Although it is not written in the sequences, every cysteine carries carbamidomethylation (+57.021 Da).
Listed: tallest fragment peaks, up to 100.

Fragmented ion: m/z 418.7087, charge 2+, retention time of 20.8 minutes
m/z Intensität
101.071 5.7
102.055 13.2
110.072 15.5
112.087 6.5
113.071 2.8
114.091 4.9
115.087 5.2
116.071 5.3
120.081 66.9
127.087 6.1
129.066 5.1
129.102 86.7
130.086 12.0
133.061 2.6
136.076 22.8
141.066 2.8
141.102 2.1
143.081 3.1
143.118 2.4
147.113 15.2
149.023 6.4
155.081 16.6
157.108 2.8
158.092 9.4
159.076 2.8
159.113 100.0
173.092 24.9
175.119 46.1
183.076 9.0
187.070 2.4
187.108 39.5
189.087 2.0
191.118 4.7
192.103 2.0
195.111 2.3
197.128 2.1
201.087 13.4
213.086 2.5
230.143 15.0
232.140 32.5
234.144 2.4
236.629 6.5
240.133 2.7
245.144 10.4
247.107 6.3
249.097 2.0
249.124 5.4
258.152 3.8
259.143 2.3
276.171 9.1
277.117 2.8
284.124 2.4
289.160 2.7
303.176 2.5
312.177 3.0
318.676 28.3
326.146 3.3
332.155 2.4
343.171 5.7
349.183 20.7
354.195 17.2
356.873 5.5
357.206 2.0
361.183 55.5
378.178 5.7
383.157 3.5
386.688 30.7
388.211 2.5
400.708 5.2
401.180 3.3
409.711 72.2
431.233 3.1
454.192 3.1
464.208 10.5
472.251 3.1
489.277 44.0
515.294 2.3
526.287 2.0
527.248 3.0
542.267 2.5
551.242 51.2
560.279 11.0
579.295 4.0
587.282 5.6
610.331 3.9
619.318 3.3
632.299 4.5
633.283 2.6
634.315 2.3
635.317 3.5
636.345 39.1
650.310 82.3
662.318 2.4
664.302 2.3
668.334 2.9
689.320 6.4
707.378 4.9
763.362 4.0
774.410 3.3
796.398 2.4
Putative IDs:
#1 SVVSN[Deamidated]SSR, very high, 99%
PTMs: deamidation on N5
Elemental formula: C32H57N11O15
Precursor error: -0.9 ppm
Protein: Flavin-containing monooxygenase 1 (Fmo1, P50285)
Residues: 57-64
Organism: Mus musculus
Measured neutral mass: 835.403 Da
Stretches of unproven order: S1-V2
Matched peaks:
| m/z | ion |
|---|---|
| 175.119 | y1 |
| 349.183 | y3 |
| 464.208 | y4 |
| 551.242 | y5 |
| 650.310 | y6 |
| 187.108 | b2 |
| 157.108 | y1-H2O |
| 158.092 | y1-NH3 |
| 332.155 | y3-NH3 |
| 632.299 | y6-H2O |
| 633.283 | y6-NH3 |
| 159.113 | a2 |
| 112.087 | imm. R-NH3 |

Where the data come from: Sample from Mus musculus. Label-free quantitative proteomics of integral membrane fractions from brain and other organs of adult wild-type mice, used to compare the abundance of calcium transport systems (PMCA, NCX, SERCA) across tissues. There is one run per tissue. Recorded for this sample: genotype: wild type; material: lung; extract: integral membrane fraction (carbonate-extracted); time: adult. Digest: trypsin.